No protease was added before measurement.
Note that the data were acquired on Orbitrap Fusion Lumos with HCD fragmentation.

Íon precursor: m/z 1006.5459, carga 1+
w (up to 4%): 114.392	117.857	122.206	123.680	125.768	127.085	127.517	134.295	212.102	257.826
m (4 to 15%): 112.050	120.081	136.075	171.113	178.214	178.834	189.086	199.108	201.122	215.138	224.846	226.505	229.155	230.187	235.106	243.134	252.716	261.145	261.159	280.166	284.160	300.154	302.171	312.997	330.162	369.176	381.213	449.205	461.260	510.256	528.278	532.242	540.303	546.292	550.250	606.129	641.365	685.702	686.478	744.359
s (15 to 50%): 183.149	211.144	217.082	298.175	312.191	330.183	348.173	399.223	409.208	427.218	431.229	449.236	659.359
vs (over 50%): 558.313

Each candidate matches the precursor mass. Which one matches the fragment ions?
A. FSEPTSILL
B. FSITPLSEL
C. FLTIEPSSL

FSITPLSEL, choice B.

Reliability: 99%
Fragment matches:
120.081	imm(F)
235.106	b2
243.134	y2-H2O
261.145	y2
280.166	internal-PLS-H2O
284.160	internal-SIT-H2O
298.175	internal-PLS
302.171	internal-SIT
312.191	internal-ITP
330.162	y3-H2O
348.173	y3
399.223	internal-SITP
427.218	internal-PLSE
431.229	b4-H2O
449.236	b4
461.260	y4
528.278	b5-H2O
540.303	y5-H2O
546.292	b5
558.313	y5
641.365	b6-H2O
659.359	y6